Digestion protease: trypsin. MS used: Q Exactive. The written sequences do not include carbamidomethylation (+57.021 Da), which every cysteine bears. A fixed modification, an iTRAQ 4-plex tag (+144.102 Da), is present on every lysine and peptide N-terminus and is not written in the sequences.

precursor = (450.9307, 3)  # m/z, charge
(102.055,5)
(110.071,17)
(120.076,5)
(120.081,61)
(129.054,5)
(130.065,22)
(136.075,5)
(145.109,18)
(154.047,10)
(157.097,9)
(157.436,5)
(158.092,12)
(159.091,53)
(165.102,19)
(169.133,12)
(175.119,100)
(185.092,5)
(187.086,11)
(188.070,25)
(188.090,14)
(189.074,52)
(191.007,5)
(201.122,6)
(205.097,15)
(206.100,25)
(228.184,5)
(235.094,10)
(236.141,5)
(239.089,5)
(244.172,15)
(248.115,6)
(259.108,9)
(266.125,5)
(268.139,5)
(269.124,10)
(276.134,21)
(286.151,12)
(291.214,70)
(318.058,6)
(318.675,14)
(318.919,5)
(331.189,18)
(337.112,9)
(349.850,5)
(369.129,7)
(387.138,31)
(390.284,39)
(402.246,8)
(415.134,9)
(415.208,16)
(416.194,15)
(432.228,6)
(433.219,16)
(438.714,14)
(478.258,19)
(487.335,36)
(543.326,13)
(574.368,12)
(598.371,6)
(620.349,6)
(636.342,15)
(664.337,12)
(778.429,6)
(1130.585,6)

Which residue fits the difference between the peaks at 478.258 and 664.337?
Gap of 186.079 observed, consistent with residue mass 186.079 for tryptophan (W).

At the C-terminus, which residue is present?
Residue: lysine (K).

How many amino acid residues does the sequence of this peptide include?
8 residues.

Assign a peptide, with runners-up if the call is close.
WFWLSPVK (99%)

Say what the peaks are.
291.214 is y_1; 120.081 is F immonium; 159.091 is W immonium; 390.284 is y_2; 487.335 is y_3; 478.258 is b_2; 331.189 is b_1; 145.109 is cleaved tag; 244.172 is y_3^2; 636.342 is a_3; 664.337 is b_3; 574.368 is y_4

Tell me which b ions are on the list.
b1, b2 and b3.